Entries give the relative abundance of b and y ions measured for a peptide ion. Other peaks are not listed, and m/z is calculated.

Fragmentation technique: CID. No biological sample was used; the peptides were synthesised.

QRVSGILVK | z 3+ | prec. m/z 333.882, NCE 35
123.594	1 <y2 2+>
143.087	4 <b2 2+>
147.113	20 <y1>
180.136	19 <y3 2+>
192.621	3 <b3 2+>
236.678	18 <y4 2+>
246.181	21 <y2>
265.189	6 <y5 2+>
285.167	4 <b2>
308.705	6 <y6 2+>
321.190	10 <b6 2+>
358.239	3 <y7 2+>
359.265	100 <y3>
377.732	10 <b7 2+>
384.235	6 <b3>
427.266	15 <b8 2+>
436.290	10 <y8 2+>
471.267	5 <b4>
472.349	10 <y4>
528.289	15 <b5>
529.371	17 <y5>
616.403	3 <y6>
641.373	7 <b6>
715.471	1 <y7>
754.457	1 <b7>

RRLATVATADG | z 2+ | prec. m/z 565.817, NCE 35
191.066	1 <y2>
262.103	1 <y3>
299.693	1 <b5 2+>
313.210	1 <b2>
349.227	1 <b6 2+>
363.151	1 <y4>
384.746	2 <b7 2+>
426.294	2 <b3>
434.188	1 <y5>
435.269	4 <b8 2+>
470.788	5 <b9 2+>
487.767	1 <y10 2+>
497.331	1 <b4>
528.301	100 <b10 2+>
533.257	1 <y6>
598.378	1 <b5>
634.304	1 <y7>
697.447	1 <b6>
705.341	1 <y8>
768.484	1 <b7>
818.425	1 <y9>
869.532	1 <b8>
940.569	1 <b9>
974.527	1 <y10>
1055.596	1 <b10>

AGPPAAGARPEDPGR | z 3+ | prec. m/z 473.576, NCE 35
175.119	1 <y1>
226.119	12 <b3>
287.135	1 <y5 2+>
323.171	6 <b4>
329.193	61 <y3>
335.661	3 <y6 2+>
375.206	8 <b9 2+>
394.208	12 <b5>
413.712	6 <y7 2+>
444.220	2 <y4>
449.230	3 <y8 2+>
465.246	41 <b6>
477.741	1 <y9 2+>
488.254	1 <b11 2+>
513.260	21 <y10 2+>
545.767	58 <b12 2+>
548.778	10 <y11 2+>
573.263	1 <y5>
593.304	5 <b8>
594.294	2 <b13 2+>
597.305	100 <y12 2+>
622.805	1 <b14 2+>
645.831	79 <y13 2+>
670.315	6 <y6>
674.342	5 <y14 2+>
749.405	3 <b9>